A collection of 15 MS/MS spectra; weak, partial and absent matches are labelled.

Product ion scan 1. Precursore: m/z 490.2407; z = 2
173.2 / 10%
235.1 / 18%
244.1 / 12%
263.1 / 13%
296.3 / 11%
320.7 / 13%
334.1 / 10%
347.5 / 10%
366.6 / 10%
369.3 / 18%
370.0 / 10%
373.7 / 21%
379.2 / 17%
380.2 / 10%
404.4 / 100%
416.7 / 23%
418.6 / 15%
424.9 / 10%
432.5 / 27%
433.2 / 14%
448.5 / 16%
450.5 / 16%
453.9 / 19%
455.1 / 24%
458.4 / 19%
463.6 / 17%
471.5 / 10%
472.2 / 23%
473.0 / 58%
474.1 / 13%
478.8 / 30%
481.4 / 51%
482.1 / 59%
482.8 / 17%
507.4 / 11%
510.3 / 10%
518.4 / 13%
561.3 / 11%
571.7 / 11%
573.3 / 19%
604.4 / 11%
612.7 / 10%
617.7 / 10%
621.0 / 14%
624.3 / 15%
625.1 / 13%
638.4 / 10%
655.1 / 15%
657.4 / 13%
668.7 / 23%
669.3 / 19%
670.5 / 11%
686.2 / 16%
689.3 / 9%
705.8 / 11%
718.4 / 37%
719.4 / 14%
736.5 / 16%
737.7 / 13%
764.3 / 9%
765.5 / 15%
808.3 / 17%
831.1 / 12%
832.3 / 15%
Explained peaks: no ion series assigned
Potential peptides: no reliable match

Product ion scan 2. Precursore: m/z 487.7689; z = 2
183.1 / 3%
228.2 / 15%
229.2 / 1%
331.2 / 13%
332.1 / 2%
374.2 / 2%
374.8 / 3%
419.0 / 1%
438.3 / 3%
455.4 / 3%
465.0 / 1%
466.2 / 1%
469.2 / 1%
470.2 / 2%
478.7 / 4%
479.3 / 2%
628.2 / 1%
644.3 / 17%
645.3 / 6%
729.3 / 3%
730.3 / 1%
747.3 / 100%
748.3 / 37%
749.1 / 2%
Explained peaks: 331.2 (y3 +PSK) | 747.3 (y7) | 438.3 (y8++ +K) | 228.2 (b2 +VK) | 644.3 (b6) | 729.3 (y7-H2O) | 478.7 (precursor-H2O++) | 645.3 (b6 13C) | 748.3 (y7 13C)
Potential peptides:
1) VKPGFDPSK [likely]

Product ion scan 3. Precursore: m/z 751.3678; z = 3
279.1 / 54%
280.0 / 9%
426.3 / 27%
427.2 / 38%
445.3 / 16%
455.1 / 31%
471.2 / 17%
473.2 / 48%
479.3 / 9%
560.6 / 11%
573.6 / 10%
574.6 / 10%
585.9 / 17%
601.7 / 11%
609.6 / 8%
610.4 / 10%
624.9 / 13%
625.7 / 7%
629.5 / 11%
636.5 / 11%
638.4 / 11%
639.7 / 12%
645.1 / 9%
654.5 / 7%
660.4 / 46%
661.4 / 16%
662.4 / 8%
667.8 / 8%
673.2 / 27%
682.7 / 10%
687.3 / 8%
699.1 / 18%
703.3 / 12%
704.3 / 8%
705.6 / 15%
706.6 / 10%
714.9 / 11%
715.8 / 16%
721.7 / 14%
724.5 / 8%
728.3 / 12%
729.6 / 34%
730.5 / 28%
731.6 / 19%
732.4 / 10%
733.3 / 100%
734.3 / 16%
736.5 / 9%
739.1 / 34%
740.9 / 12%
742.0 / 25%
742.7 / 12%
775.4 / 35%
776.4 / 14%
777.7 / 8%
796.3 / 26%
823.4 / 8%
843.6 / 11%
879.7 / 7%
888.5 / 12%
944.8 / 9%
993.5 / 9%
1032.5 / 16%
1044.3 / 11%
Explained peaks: no ion series assigned
Potential peptides: no peptide assigned

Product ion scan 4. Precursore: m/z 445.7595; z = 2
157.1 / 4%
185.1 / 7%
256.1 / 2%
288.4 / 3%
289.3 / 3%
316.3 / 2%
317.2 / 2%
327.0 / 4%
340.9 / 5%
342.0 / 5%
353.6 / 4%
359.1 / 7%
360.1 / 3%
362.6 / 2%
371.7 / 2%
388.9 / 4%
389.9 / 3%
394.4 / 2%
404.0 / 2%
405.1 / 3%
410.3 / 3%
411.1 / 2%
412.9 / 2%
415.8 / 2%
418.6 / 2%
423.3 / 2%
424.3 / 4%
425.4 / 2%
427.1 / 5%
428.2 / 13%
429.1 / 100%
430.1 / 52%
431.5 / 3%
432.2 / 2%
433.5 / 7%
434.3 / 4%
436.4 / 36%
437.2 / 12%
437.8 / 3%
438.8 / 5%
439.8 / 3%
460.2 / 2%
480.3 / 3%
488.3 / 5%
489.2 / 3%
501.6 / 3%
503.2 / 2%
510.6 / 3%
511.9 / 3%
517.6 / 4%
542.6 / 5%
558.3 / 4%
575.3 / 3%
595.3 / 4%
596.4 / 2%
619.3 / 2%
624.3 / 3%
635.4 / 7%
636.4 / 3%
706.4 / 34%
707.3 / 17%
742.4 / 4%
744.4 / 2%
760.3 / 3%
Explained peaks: 488.3 (y4) | 635.4 (y5 +F) | 706.4 (y6 +A) | 185.1 (b2 +AL) | 256.1 (b3 +A) | 744.4 (b7) | 157.1 (a2) | 436.4 (precursor-H2O++) | 636.4 (y5 13C) | 707.3 (y6 13C)
Potential peptides:
1) ALAFQNVK [likely]

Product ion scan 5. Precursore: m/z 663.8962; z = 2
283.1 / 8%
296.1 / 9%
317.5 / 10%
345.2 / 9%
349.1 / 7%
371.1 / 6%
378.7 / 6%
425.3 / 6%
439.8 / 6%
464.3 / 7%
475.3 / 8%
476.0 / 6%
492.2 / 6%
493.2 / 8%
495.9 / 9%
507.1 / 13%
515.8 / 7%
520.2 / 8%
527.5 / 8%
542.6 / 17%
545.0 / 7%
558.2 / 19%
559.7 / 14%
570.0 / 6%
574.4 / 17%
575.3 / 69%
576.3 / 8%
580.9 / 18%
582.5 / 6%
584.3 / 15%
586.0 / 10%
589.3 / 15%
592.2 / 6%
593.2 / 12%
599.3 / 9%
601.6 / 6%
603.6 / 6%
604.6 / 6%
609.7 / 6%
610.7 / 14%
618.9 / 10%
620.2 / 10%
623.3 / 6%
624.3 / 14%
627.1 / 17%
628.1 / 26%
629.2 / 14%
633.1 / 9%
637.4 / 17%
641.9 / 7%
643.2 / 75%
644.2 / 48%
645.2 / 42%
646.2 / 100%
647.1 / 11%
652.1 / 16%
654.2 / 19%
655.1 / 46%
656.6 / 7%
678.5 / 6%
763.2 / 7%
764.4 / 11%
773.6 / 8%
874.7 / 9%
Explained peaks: no ion series assigned
Potential peptides: no reliable match

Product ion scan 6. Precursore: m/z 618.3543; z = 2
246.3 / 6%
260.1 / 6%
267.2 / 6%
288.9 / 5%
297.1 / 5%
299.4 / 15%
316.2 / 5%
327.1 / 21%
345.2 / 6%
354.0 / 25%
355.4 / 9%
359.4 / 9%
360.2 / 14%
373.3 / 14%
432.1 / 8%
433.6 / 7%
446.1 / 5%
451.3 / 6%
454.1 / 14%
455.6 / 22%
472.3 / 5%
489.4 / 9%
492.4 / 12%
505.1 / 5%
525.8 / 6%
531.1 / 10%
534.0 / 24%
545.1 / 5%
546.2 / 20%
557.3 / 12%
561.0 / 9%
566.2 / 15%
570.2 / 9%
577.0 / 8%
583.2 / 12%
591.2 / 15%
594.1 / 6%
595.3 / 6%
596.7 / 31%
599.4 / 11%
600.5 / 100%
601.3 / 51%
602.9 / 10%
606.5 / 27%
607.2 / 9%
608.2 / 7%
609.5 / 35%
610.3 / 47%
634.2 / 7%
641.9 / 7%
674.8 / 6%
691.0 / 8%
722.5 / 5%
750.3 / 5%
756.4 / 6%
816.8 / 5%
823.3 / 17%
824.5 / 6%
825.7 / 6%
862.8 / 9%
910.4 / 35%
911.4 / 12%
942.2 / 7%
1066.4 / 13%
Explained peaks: no ion series assigned
Potential peptides: no peptide assigned

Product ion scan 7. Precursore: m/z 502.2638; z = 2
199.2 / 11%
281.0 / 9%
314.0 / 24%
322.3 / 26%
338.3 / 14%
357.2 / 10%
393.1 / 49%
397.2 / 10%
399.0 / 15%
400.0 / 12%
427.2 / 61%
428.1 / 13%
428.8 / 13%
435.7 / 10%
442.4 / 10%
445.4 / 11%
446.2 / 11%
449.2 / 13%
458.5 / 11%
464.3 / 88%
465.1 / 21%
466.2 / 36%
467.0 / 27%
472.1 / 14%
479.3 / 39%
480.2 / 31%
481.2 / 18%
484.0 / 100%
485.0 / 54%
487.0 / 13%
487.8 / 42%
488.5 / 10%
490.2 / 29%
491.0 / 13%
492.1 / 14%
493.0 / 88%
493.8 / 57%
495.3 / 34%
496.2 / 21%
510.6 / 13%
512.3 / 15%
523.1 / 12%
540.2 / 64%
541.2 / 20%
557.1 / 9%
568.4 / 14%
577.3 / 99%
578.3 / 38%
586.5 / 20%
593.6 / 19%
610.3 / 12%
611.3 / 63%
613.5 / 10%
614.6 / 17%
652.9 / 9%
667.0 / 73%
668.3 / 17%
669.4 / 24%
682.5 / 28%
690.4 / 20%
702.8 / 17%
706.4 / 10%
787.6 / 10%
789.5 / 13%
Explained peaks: no ion series assigned
Potential peptides: no confident match

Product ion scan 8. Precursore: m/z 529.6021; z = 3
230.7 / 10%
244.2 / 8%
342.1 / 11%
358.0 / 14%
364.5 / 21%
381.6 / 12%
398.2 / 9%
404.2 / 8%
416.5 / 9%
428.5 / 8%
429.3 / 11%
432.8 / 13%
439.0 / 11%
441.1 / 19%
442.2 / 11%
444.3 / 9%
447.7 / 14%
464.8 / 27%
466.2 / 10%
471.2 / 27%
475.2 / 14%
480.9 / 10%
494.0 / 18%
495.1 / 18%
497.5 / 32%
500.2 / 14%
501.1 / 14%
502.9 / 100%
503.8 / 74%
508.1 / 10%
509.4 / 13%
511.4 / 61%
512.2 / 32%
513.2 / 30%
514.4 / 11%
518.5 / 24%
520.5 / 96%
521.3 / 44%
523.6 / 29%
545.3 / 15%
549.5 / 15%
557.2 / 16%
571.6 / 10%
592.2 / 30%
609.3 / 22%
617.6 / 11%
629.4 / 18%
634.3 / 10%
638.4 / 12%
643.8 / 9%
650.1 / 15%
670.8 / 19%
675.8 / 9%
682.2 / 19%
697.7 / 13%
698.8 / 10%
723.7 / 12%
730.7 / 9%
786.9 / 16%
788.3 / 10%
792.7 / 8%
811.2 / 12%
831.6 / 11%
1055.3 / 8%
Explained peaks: no ion series assigned
Potential peptides: unassigned

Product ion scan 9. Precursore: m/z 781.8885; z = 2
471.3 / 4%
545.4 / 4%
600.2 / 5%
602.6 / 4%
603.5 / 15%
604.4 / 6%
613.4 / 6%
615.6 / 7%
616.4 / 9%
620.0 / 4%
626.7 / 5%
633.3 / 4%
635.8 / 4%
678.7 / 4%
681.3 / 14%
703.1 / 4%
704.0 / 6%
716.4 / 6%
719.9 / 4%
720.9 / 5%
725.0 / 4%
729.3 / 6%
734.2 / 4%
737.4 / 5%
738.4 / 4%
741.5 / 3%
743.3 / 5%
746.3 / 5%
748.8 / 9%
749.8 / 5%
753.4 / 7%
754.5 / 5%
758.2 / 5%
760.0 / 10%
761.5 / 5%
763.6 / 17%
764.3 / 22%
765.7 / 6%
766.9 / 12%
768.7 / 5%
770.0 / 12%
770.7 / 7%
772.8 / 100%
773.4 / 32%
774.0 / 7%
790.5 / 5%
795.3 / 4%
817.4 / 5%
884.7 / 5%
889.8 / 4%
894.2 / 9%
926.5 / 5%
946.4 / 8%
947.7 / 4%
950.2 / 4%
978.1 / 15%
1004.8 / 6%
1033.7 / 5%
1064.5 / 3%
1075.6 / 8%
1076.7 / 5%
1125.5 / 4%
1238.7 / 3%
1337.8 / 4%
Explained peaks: 603.5 (y5) | 716.4 (y6 +L) | 817.4 (y7 +T) | 946.4 (y8 +E) | 1075.6 (y9 +E) | 1238.7 (y10 +Y) | 1337.8 (y11 +V) | 746.3 (b6) | 471.3 (b4-NH3) | 600.2 (b5-NH3) | 729.3 (b6-NH3) | 772.8 (precursor-H2O++) | 604.4 (y5 13C) | 1076.7 (y9 13C)
Potential peptides:
1) QPVYEETLEELGR [near certain]
Precursor error: +0.0 ppm

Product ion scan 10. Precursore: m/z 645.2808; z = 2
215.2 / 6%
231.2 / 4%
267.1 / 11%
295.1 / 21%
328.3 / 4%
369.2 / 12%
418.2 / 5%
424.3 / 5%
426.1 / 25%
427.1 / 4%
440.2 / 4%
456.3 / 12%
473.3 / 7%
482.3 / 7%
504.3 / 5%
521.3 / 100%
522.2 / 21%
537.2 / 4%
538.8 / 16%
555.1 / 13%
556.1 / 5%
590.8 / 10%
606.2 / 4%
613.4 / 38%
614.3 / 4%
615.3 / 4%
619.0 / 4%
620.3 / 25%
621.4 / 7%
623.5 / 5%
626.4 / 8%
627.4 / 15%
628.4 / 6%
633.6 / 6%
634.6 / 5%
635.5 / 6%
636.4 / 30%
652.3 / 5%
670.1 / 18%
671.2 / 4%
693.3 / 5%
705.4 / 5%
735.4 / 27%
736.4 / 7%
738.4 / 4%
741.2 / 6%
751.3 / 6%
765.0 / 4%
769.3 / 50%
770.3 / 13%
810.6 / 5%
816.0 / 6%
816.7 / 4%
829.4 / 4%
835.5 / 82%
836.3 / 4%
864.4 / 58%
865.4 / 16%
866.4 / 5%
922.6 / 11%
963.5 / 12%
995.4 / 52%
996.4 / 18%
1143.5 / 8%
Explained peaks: 521.3 (y4) | 620.3 (y5 +V) | 735.4 (y6 +D) | 864.4 (y7 +E) | 995.4 (y8 +M) | 295.1 (b2 +M[+15.9949]F) | 426.1 (b3 +M) | 555.1 (b4 +E) | 670.1 (b5 +D) | 769.3 (b6 +V) | 1143.5 (b9 +PNY) | 504.3 (y4-NH3) | 537.2 (b4-H2O) | 652.3 (b5-H2O) | 751.3 (b6-H2O) | 267.1 (a2) | 636.4 (precursor-H2O++) | 427.1 (b3 13C) | 522.2 (y4 13C) | 556.1 (b4 13C) | 621.4 (y5 13C) | 671.2 (b5 13C) | 736.4 (y6 13C) | 770.3 (b6 13C) | 865.4 (y7 13C) | 996.4 (y8 13C)
Potential peptides:
1) M[+15.9949]FMEDVPNYK [near certain]
Precursor error: +0.2 ppm

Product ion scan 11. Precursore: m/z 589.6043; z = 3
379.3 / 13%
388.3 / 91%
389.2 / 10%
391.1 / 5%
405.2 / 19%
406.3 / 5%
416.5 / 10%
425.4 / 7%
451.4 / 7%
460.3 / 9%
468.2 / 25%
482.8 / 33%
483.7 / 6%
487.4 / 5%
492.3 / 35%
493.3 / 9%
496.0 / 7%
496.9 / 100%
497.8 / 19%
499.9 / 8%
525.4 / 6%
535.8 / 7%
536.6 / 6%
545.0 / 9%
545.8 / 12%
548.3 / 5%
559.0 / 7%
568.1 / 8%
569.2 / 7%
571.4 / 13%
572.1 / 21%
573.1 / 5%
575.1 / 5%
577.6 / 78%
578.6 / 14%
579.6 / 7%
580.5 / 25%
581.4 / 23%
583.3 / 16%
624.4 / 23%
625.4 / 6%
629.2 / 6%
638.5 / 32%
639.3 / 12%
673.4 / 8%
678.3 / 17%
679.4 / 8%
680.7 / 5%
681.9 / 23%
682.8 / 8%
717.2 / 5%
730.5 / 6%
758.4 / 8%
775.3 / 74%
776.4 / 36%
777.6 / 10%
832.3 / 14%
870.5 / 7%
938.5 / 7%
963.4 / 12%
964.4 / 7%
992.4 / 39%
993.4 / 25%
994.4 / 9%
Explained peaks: 405.2 (y4) | 492.3 (y5 +S) | 678.3 (y6 +W) | 775.3 (y7 +P) | 388.3 (y7++) | 468.2 (y8++ +C[+57.0215]) | 680.7 (y11++ +YFD) | 730.5 (y12++ +V) | 832.3 (b7) | 992.4 (b8 +C[+57.0215]) | 496.9 (b8++) | 638.5 (b10++ +PW) | 681.9 (b11++ +S) | 629.2 (b10-H2O++) | 379.3 (y7-H2O++ or a4) | 406.3 (y4 13C) | 493.3 (y5 13C) | 679.4 (y6 13C) | 776.4 (y7 13C) | 993.4 (b8 13C)
Potential peptides:
1) VAHVYFDC[+57.0215]PWSGSNK [near certain]
Precursor error: +1.6 ppm

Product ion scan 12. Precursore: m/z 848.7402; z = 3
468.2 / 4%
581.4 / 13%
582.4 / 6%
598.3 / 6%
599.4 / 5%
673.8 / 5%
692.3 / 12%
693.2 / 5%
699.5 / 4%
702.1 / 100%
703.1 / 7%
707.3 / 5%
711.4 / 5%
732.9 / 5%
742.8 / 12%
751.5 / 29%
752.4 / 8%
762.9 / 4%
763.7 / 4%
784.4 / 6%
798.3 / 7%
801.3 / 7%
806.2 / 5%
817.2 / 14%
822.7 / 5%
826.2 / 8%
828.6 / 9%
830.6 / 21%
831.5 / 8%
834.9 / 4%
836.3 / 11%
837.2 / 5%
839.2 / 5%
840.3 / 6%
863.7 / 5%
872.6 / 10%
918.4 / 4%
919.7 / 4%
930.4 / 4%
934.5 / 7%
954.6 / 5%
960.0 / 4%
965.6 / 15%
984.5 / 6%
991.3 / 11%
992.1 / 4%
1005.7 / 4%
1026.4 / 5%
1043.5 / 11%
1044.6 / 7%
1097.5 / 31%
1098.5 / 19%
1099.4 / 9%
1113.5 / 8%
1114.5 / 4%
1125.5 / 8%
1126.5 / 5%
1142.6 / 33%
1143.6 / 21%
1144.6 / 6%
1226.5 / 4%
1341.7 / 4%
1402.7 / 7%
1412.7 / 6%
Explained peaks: 707.3 (y6) | 934.5 (y8 +NI) | 1402.7 (y13) | 702.1 (y13++) | 751.5 (y14++ +V) | 872.6 (y16++ +EI) | 965.6 (y17++ +W) | 801.3 (b8) | 930.4 (b9 +E) | 1043.5 (b10 +I) | 1142.6 (b11 +V) | 919.7 (b18++) | 598.3 (b7-NH3) | 784.4 (b8-NH3) | 1026.4 (b10-NH3) | 1125.5 (b11-NH3) | 742.8 (y14-NH3++ or y14-H2O++) | 1044.6 (b10 13C) | 1126.5 (b11-NH3 13C) | 1143.6 (b11 13C)
Potential peptides:
1) ANSDGAVWEIVPAGNENIDMTNVK [very likely]
Precursor error: +1.0 ppm

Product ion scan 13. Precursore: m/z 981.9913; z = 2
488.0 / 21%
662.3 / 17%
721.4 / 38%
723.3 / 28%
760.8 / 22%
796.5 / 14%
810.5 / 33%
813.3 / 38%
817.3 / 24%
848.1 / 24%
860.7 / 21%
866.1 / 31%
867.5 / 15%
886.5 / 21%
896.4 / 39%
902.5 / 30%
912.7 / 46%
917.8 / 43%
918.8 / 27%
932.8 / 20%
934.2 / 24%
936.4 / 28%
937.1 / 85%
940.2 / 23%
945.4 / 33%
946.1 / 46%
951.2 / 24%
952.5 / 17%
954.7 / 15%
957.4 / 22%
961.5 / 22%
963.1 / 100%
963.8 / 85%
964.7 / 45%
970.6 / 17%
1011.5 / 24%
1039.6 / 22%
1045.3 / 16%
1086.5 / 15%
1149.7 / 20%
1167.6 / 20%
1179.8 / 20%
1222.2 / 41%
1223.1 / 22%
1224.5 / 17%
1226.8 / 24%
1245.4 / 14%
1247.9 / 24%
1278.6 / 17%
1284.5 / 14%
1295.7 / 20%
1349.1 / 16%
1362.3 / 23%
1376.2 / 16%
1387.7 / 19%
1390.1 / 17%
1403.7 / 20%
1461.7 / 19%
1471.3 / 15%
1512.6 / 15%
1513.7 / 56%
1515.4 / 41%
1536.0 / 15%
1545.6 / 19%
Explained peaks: 723.3 (y6) | 1039.6 (y9 +STQ) | 1167.6 (y10 +Q) | 1224.5 (y11 +G) | 1295.7 (y12 +A) | 796.5 (b9) | 1011.5 (b11 +QS) | 1403.7 (b14 +TQY) | 1278.6 (y12-NH3) | 721.4 (b8-H2O)
Potential peptides:
1) [-17.0265]-QVVGSITAGQSTQYGNEIK [very likely]
Precursor error: -0.7 ppm

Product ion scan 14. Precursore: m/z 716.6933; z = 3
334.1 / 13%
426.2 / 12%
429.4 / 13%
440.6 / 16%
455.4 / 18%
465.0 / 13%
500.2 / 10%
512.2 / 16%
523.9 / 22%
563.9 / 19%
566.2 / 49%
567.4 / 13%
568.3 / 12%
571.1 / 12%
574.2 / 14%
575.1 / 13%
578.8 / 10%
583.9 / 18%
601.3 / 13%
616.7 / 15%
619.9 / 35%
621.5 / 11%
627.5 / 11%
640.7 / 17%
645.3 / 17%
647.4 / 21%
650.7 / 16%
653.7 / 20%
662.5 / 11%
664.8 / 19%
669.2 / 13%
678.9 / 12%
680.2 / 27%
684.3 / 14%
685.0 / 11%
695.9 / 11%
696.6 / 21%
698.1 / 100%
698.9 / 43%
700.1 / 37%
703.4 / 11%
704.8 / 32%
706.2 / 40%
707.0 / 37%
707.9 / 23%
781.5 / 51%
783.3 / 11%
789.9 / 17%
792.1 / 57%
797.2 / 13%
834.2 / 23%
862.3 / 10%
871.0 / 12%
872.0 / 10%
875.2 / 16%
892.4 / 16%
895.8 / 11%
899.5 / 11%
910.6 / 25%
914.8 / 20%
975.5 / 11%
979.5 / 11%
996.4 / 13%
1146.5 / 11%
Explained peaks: 566.2 (y4) | 680.2 (y5 +N) | 781.5 (y6 +T) | 910.6 (y7 +E) | 862.3 (y15++) | 426.2 (b4) | 996.4 (b10) | 619.9 (b12++ +EL) | 684.3 (b13++ +E) | 792.1 (b15++ +TN) | 567.4 (y4 13C)
Potential peptides:
1) KPTVPSTIGDELETNPFM[+15.9949]R [very likely]
Precursor error: +0.6 ppm

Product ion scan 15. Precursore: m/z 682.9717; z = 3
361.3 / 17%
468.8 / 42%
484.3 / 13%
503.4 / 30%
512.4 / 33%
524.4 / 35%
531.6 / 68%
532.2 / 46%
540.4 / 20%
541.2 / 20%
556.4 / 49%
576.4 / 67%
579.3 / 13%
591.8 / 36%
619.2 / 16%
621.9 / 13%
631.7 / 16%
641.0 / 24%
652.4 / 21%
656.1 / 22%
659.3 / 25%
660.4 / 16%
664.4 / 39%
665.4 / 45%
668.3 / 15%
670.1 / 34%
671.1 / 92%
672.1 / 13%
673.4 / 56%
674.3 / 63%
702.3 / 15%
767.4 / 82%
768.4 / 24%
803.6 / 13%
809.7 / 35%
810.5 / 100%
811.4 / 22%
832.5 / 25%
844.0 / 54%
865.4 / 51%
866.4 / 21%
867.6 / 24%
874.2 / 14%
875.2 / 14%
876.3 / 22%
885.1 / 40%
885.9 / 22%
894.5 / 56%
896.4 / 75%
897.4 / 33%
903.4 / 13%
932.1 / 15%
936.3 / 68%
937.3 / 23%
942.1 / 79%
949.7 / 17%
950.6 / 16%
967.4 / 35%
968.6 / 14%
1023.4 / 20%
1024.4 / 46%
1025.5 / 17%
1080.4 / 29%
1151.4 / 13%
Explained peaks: 361.3 (y3 +TLK) | 524.4 (y4 +Y) | 652.4 (y5 +Q) | 767.4 (y6 +D) | 896.4 (y7 +E) | 967.4 (y8 +A) | 484.3 (y8++) | 1024.4 (y9 +G) | 556.4 (y10++ +S) | 591.8 (y11++ +A) | 673.4 (y12++ +Y) | 702.3 (b5) | 865.4 (b6 +Y) | 936.3 (b7 +A) | 1023.4 (b8 +S) | 512.4 (b8++) | 1080.4 (b9 +G) | 1151.4 (b10 +A) | 576.4 (b10++) | 641.0 (b11++ +E) | 844.0 (b14++ +DQY) | 803.6 (y14-H2O++) | 503.4 (b8-H2O++) | 631.7 (b11-H2O++) | 768.4 (y6 13C) | 866.4 (b6 13C) | 897.4 (y7 13C) | 937.3 (b7 13C) | 968.6 (y8 13C) | 1025.5 (y9 13C)
Potential peptides:
1) M[+15.9949]IYDYYASGAEDQYTLK [near certain]
Precursor error: +0.2 ppm

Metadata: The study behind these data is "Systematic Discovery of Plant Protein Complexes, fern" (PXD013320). Source organism: Ceratopteris richardii. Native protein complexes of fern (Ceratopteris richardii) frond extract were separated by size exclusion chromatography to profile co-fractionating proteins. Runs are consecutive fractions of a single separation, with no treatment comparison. The proteins were cleaved with trypsin. These spectra were measured on Orbitrap Fusion. Fragment tolerance: 0.5 m/z.